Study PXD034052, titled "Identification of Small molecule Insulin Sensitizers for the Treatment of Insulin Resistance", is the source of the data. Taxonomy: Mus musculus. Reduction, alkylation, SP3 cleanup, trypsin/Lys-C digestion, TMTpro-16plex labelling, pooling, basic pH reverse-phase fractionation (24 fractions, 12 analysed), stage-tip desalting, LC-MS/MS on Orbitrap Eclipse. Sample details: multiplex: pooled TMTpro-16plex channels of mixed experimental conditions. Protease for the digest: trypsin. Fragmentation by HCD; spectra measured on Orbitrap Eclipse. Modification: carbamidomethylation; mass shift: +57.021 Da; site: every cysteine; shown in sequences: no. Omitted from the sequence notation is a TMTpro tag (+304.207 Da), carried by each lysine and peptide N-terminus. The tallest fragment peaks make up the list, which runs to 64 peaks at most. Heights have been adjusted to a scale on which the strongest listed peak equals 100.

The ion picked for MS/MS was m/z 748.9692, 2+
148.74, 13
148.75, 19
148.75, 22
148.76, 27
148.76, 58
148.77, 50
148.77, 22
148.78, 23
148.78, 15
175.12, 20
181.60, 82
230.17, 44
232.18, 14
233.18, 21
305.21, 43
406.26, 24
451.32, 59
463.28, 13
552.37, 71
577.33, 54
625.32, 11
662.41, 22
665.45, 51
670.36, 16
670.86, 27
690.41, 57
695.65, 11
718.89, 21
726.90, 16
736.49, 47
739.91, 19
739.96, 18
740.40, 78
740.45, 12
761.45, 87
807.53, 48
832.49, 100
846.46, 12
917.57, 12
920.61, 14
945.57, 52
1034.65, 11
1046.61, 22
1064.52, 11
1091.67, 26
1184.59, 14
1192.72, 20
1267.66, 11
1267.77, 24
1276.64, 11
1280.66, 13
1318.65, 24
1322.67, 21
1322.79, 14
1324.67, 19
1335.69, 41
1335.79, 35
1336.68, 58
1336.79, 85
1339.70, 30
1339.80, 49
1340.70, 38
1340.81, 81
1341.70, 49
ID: TGNLAALTK (0.99)
PTMs: only the fixed ones; Formula: C54[13C]14H119N13[15N]4O19; Calculated mass: 1495.9219 Da; Precursor error: +1.3 ppm; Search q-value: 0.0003; Protein's organism: Mus musculus; Precursor neutral mass: 1495.924 Da; Order not fixed by the main ion series: none
Fragment annotation:
m/z 832.49: b6
m/z 761.45: b5
m/z 552.37: y2
m/z 451.32: y1
m/z 690.41: b4
m/z 577.33: b3
m/z 945.57: b7
m/z 665.45: y3
m/z 807.53: y5
m/z 736.49: y4
m/z 305.21: whole tag
m/z 1091.67: y8
m/z 406.26: b1
m/z 662.41: a4
m/z 1046.61: b8
m/z 739.96: parent-H2O++
m/z 920.61: y6
m/z 463.28: b2
m/z 917.57: a7
m/z 740.45: parent-NH3++
m/z 1034.65: y7